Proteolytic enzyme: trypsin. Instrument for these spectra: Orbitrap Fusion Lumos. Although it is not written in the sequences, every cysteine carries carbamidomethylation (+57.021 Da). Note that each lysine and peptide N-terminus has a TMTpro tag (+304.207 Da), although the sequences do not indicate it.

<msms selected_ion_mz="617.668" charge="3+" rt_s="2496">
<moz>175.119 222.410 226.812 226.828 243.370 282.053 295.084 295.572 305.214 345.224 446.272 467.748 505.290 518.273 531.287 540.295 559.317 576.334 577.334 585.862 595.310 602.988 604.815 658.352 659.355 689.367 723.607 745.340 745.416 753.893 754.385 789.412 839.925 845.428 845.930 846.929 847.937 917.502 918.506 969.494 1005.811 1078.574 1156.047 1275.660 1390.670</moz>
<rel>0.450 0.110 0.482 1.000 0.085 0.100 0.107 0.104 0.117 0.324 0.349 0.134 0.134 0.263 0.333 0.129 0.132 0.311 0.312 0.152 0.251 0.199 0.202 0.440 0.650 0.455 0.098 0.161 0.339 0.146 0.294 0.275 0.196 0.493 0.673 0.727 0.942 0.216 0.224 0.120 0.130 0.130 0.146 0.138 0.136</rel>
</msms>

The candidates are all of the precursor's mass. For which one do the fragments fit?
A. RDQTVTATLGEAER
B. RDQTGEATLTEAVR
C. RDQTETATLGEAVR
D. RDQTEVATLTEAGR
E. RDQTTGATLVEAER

Best fit: C
How many b and y ions match? 4 for A, 8 for B, 13 for C, 6 for D and 4 for E.

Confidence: 99%
Peaks accounted for: 175.12 (y1), 345.22 (y3), 531.29 (y5), 745.42 (y7), 917.50 (y9), 1275.66 (y12), 1390.67 (y13), 576.33 (b2), 467.75 (b5(2+)), 518.27 (b6(2+)), 689.37 (b10(2+)), 753.89 (b11(2+)), 789.41 (b12(2+)), 559.32 (b2-NH3), 595.31 (b8-H2O(2+)), 305.21 (tag ion), 918.51 (y9+i)